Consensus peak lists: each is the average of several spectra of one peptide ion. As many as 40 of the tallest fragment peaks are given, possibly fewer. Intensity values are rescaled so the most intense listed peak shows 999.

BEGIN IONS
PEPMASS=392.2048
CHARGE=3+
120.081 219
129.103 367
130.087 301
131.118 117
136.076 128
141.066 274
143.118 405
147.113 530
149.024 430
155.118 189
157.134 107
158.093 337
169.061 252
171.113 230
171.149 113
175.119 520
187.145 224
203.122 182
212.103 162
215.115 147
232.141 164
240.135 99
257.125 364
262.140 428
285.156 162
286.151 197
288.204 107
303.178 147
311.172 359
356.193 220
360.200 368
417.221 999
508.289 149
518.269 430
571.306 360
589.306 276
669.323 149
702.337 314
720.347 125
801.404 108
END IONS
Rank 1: ANAVVMATGGAGR
Confidence: very strong, 99%
Modifications: none; Elemental formula: C47H83N17O16S; Protein: Fumarate reductase flavoprotein subunit (frdA, P00363); Taxon: Escherichia coli; Stretches of unproven order: A1-A3
Ions assigned:
143.12,AV-CO internal
158.09,a2
169.06,b2-NH3
171.11,AV internal
175.12,y1
215.12,y2-NH3
232.14,y2
257.13,b3
285.16,NAV internal
286.15,y3-NH3
303.18,y3
356.19,b4
360.20,y4
417.22,y5
518.27,y6
589.31,y7
702.34,y8-H2O
720.35,y8
801.40,y9-H2O

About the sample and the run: Organism: Escherichia coli. Ion dissociation was performed by HCD.